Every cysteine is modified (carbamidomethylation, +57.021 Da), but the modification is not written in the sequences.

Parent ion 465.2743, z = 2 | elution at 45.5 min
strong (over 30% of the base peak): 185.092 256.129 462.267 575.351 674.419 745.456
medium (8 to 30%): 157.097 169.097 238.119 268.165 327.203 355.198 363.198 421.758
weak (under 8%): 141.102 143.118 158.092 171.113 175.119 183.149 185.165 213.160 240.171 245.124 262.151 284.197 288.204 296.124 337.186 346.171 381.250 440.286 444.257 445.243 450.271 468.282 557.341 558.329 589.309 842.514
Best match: SPAVLVTSR
Match confidence: 99%
PTMs: none; Monoisotopic mass: 928.5342 Da; Share of listed intensity explained: 97%; Neutral mass: 928.534 Da; Order not shown by the fragments: none
Fragment ions: 175.119 [y1]; 262.151 [y2]; 363.198 [y3]; 462.267 [y4]; 575.351 [y5]; 674.419 [y6]; 745.456 [y7]; 842.514 [y8]; 421.758 [y8^2]; 185.092 [b2]; 256.129 [b3]; 355.198 [b4]; 468.282 [b5]; 158.092 [y1-NH3]; 245.124 [y2-NH3]; 346.171 [y3-NH3]; 444.257 [y4-H2O]; 445.243 [y4-NH3]; 557.341 [y5-H2O]; 558.329 [y5-NH3]; 238.119 [b3-H2O]; 337.186 [b4-H2O]; 450.271 [b5-H2O]; 157.097 [a2]; 327.203 [a4]; 440.286 [a5]; 141.102 [internal PA-CO]; 143.118 [internal AV-CO]; 169.097 [internal PA]; 171.113 [internal AV]; 185.165 [internal VL-CO]; 213.160 [internal VL]; 268.165 [internal PAV]; 284.197 [internal AVL]; 381.250 [internal PAVL]

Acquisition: This sample is of Homo sapiens origin. Which fragmentation method? HCD.